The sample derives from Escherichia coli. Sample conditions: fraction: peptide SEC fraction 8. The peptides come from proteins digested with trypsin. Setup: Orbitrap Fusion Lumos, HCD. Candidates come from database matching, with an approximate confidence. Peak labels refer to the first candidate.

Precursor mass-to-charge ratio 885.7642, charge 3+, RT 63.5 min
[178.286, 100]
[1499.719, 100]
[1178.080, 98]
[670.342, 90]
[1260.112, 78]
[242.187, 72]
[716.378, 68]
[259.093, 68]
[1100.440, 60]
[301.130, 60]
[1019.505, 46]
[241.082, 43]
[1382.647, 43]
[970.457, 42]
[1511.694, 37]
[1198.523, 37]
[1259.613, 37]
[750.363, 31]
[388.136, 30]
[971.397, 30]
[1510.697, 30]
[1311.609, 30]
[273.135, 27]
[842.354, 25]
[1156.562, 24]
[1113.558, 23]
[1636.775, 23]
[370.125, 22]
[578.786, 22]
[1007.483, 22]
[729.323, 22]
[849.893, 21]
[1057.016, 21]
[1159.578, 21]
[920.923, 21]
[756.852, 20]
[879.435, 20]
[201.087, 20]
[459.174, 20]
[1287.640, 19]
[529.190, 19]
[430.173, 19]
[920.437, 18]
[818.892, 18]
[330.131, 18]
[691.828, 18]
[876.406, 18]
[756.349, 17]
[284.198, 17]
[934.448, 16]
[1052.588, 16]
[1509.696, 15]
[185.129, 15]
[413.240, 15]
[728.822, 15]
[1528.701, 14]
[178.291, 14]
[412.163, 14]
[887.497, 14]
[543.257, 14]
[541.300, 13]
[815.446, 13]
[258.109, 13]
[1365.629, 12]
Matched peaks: 716.378 = y6; 815.446 = y7 +V; 1159.578 = y10 +SEQ; 1287.640 = y11 +Q; 1499.719 = y13 +PD; 750.363 = y13^2; 1636.775 = y14 +H; 818.892 = y14^2; 1007.483 = y17^2 +FMV; 1057.016 = y18^2 +V; 1113.558 = y19^2 +I; 1178.080 = y20^2 +E; 1259.613 = y21^2 +Y; 301.130 = b2 +HY; 430.173 = b3 +E; 543.257 = b4 +I; 920.437 = b7 +VFM; 1019.505 = b8 +V; 1156.562 = b9 +H; 578.786 = b9^2; 920.923 = b15^2; 970.457 = b16^2 +V; 412.163 = b3-18; 273.135 = a2; 258.109 = int EQ; 1260.112 = y21^2 13C
Proposed peptides:
  HYEIVFMVHPDQSEQVPGMIE(me)R (prob. 0.80)